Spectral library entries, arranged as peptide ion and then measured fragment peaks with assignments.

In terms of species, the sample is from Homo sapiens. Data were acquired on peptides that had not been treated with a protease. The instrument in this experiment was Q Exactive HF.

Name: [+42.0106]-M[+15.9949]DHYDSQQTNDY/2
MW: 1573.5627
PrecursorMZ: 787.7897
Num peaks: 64
110.072 32 imm(H)
116.072 33
120.081 23
129.066 19
129.102 94
136.076 97 imm(Y)
138.056 19
156.077 36
165.055 21
171.077 42
173.093 26
182.080 48 y1
189.087 28
190.053 34 b1
202.084 21
204.087 19
212.104 24
216.099 65
230.074 63
251.105 24
279.102 20 y2-H2O
297.107 63 y2
300.119 24
301.122 25
314.098 21
331.122 51 internal DSQ
378.144 20
414.144 20 a3
442.136 60 b3
459.167 32
541.211 20
542.200 19
577.221 25
605.197 51 b4
656.224 42 b5-CH4SO
674.308 25
720.223 100 b5
721.248 35
722.837 41
766.381 24
778.898 29
779.379 37
782.059 20
807.252 58 b6
808.304 25
824.307 31
860.451 39
888.949 38
889.436 33
905.442 23
917.315 66 b7-H2O
918.338 28
924.470 23
935.327 81 b7
959.436 18
968.479 23
996.496 24
996.985 26
999.384 29
1032.004 27
1063.371 56 b8
1064.401 39
1146.407 18 b9-H2O
1347.597 37
Conf.: 98%

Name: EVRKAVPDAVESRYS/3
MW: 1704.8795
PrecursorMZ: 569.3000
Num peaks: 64
119.049 8
120.081 29
129.102 100
136.076 47 imm(Y)
143.118 8
156.078 7
171.078 7
185.093 11 internal PD-CO
199.072 7
201.125 8 a2
213.087 36 internal PD
226.120 7
233.165 7
283.677 8 b5-H2O^2
284.123 22 internal PDA
319.213 17
328.221 17
333.209 10 b6-H2O^2
376.743 19
425.238 12
434.243 11
448.261 16 b8^2
469.777 18
474.772 7 b9-H2O^2
483.774 14 b9^2
510.298 6
512.242 73 y4
513.236 10
519.300 10
539.286 8
557.294 7
563.285 11
563.612 6
566.338 6 b5-H2O
584.358 20 b5
598.300 6
623.288 14 y5-H2O
629.334 7
631.294 6
638.374 6
641.290 94 y5
645.335 14
655.425 35 a6
656.409 7
664.335 6
665.404 6 b6-H2O
677.316 7
683.422 74 b6
691.354 7
726.395 7
731.377 7
737.837 8
740.358 43 y6
741.346 9
779.385 7
793.411 6
810.438 8
811.396 54 y7
812.384 17
874.474 6
895.499 10 b8
926.425 43 y8
966.519 9
1023.484 30 y9
Conf.: 99%

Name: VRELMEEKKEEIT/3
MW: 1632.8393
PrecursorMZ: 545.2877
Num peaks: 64
120.065 37 y1
120.082 8
129.067 7
129.102 100
130.051 7
136.076 35
148.062 5
155.083 6
155.119 6
165.055 19
173.093 25
182.081 28
199.110 6
201.086 18
215.140 7 y2-H2O
235.660 6
240.134 11
295.165 8
356.206 5
385.221 6 b3
407.743 8
443.258 6
458.581 6
470.296 5
490.265 11
496.270 69
496.924 12
498.303 25 b4
515.281 7
539.284 6 precursor-H2O^3
557.315 6
572.313 6 b9^2
574.285 8
601.344 7
619.333 9 y5
627.834 6 b10-H2O^2
628.352 15
629.347 25 b5
631.365 5
636.830 9 b10^2
642.387 7
661.371 7
687.363 6
692.358 8 b11-H2O^2
695.062 9
695.394 13
700.387 8
701.360 44 b11^2
702.339 8
730.384 5 y6-NH3
743.911 9
744.396 8
749.384 7 b12-NH3^2
754.392 7
757.396 5
757.909 18 b12^2
758.393 36 b6
771.439 9
842.472 12
877.458 6
886.446 6
887.431 17 b7
904.444 7
1015.539 11 b8
Conf.: 99%